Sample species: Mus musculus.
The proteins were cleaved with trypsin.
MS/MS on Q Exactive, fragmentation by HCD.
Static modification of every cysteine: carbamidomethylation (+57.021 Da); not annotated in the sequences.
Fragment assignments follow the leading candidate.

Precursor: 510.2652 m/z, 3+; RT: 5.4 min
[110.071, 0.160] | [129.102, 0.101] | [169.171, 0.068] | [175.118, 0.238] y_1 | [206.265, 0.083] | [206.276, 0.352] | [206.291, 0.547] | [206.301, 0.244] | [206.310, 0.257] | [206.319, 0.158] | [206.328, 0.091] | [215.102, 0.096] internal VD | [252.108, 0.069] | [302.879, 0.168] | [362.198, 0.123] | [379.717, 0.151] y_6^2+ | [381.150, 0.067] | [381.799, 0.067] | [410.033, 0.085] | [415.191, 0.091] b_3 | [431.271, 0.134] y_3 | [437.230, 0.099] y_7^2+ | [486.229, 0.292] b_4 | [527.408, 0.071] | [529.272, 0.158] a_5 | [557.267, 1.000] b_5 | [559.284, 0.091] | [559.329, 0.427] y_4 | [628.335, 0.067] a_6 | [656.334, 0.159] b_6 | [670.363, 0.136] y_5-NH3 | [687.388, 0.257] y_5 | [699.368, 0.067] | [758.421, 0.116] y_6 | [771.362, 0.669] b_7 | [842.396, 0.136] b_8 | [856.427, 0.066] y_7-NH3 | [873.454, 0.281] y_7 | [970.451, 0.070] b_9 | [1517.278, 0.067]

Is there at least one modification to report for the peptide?
No, none to report.

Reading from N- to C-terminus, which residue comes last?
Arginine, written R.

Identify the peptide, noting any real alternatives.
REEAAVDAQQQKR
Chance of being right: 0.99
Lower-ranked matches: n/a

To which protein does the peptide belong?
Plectin (Plec, Q9QXS1), residues 1549 to 1561.

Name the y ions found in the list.
y1, y3, y4, y5, y6 and y7.